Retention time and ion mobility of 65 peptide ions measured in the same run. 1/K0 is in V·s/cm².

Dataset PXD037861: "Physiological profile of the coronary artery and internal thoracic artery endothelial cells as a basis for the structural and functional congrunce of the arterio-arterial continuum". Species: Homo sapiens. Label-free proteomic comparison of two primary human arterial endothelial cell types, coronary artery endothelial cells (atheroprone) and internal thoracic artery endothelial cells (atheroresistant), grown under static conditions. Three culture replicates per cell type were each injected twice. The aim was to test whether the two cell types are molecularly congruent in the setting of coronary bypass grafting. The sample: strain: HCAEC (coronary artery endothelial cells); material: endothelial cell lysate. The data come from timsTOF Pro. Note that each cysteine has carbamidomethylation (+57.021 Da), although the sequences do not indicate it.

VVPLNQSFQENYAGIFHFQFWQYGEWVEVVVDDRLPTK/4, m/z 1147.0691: 46.9 min, 1/K0 1.262
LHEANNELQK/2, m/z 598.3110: 7.4 min, 1/K0 0.935
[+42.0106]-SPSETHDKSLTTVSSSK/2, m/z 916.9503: 17.9 min, 1/K0 1.150
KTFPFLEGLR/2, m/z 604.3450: 29.0 min, 1/K0 0.953
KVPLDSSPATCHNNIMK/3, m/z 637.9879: 13.5 min, 1/K0 0.894
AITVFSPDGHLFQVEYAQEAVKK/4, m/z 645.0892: 31.7 min, 1/K0 0.931
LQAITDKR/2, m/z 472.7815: 8.2 min, 1/K0 0.865
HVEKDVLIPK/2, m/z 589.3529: 11.0 min, 1/K0 0.976
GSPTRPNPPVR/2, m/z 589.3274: 8.6 min, 1/K0 0.909
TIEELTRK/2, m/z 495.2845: 9.9 min, 1/K0 0.866
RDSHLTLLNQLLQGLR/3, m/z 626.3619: 39.2 min, 1/K0 0.874
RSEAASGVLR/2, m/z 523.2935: 8.2 min, 1/K0 0.886
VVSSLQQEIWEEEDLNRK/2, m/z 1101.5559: 26.8 min, 1/K0 1.273
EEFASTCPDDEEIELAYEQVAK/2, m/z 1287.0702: 34.0 min, 1/K0 1.273
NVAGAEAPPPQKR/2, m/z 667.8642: 7.6 min, 1/K0 0.993
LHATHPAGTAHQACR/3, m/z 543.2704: 6.0 min, 1/K0 0.864
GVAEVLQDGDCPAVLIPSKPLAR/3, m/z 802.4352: 31.5 min, 1/K0 1.075
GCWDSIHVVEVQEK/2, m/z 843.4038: 22.8 min, 1/K0 1.135
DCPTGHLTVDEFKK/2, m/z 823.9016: 16.4 min, 1/K0 1.071
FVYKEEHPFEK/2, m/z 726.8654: 13.4 min, 1/K0 1.033
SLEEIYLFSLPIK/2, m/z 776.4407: 42.7 min, 1/K0 1.103
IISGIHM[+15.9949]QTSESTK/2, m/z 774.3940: 9.6 min, 1/K0 1.060
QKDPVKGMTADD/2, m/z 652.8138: 8.9 min, 1/K0 0.953
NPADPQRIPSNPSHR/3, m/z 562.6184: 9.1 min, 1/K0 0.865
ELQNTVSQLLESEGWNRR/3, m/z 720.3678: 34.0 min, 1/K0 0.971
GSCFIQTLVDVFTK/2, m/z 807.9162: 46.9 min, 1/K0 1.088
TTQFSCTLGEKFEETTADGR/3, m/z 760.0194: 23.9 min, 1/K0 0.984
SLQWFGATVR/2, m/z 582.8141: 28.2 min, 1/K0 0.907
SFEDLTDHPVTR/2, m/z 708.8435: 17.4 min, 1/K0 1.014
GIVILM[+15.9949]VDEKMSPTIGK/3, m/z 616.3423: 42.0 min, 1/K0 0.861
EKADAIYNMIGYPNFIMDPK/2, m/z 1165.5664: 37.4 min, 1/K0 1.259
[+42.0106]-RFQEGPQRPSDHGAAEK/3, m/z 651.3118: 18.6 min, 1/K0 0.980
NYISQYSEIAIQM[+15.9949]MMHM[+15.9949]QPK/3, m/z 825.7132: 37.0 min, 1/K0 1.094
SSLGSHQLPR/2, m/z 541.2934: 9.9 min, 1/K0 0.931
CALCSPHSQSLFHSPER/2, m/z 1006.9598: 16.1 min, 1/K0 1.195
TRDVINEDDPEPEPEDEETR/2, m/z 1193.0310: 12.3 min, 1/K0 1.265
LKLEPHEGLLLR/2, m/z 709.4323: 20.9 min, 1/K0 1.057
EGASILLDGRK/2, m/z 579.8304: 15.0 min, 1/K0 0.942
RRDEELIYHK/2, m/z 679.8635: 8.5 min, 1/K0 0.999
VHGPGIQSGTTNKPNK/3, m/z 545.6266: 7.1 min, 1/K0 0.889
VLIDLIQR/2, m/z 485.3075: 27.4 min, 1/K0 0.860
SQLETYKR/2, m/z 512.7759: 7.9 min, 1/K0 0.868
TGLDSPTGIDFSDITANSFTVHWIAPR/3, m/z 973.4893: 41.8 min, 1/K0 1.150
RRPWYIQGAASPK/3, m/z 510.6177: 14.0 min, 1/K0 0.857
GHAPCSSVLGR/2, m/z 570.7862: 9.5 min, 1/K0 0.948
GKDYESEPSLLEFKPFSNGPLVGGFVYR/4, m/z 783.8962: 39.2 min, 1/K0 1.062
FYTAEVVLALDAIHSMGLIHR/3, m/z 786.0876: 46.7 min, 1/K0 1.089
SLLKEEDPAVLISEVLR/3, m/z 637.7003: 41.8 min, 1/K0 0.952
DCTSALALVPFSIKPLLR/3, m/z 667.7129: 42.5 min, 1/K0 1.004
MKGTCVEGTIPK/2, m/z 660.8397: 11.5 min, 1/K0 1.002
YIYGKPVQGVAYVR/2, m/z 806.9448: 19.2 min, 1/K0 1.148
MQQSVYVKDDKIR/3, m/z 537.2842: 11.5 min, 1/K0 0.856
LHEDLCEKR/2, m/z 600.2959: 7.5 min, 1/K0 0.944
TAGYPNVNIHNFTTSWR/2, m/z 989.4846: 28.6 min, 1/K0 1.182
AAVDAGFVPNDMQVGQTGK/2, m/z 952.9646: 24.3 min, 1/K0 1.154
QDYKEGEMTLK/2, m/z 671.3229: 12.2 min, 1/K0 0.999
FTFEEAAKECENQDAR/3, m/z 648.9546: 18.6 min, 1/K0 0.931
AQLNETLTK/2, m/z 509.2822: 11.6 min, 1/K0 0.864
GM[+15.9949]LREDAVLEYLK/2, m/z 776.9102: 27.9 min, 1/K0 1.081
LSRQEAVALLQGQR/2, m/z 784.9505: 22.3 min, 1/K0 1.075
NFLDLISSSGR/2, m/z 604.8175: 33.3 min, 1/K0 0.919
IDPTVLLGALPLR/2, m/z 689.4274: 43.1 min, 1/K0 0.999
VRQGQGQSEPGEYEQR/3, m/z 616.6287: 7.9 min, 1/K0 0.891
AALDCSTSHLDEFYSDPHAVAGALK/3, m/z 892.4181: 27.2 min, 1/K0 1.118
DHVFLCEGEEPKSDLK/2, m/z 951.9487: 16.6 min, 1/K0 1.199